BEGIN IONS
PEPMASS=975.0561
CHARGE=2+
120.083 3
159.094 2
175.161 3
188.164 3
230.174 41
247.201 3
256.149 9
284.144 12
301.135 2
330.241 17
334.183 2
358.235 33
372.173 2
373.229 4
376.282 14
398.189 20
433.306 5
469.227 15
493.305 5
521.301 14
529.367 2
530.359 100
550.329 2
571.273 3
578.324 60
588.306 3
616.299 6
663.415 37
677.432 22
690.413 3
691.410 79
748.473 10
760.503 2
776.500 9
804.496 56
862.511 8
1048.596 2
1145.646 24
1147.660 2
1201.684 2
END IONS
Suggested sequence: (+229.16)-QYGIIPWNAFPGK(+229.16) (prob. 0.99)
Elemental formula: C89[13C]8H143N19[15N]2O21; Calculated monoisotopic mass: 1948.0976 Da; Precursor error: -0.0 ppm; Cleavages seen: 12 of 12; From protein: Neuronal membrane glycoprotein M6-b (Gpm6b, P35803); Protein positions: 231-243; Organism: Mus musculus; Order not shown by the fragments: none
Explained peaks:
- 530.36: y3
- 691.41: b4
- 578.32: b3
- 804.50: b5
- 230.17: intact tag
- 663.42: a4
- 358.24: b1
- 1145.65: y8
- 677.43: y4
- 398.19: int PWN
- 330.24: a1
- 469.23: int PWNA
- 521.30: b2
- 376.28: y1
- 284.14: int PW
- 748.47: y5
- 776.50: a5
- 256.15: int PW-CO
- 862.51: y6
- 616.30: int PWNAF
- 493.31: a2
- 433.31: y2
- 120.08: imm(F)
- 301.14: int WN
- 334.18: int YGI
- 550.33: a3
- 159.09: imm(W)
- 1048.60: y7
- 372.17: int WNA
- 1201.68: b8

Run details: This one is from Mus musculus. The sample: material: brain myelin; mixed conditions: wild type and FA2H knockout at 6, 13 and 17 months. Peptides were generated by digestion with trypsin. Recorded on LTQ Orbitrap Velos. Fragments with a clear isotope pattern were recalculated as singly charged ions.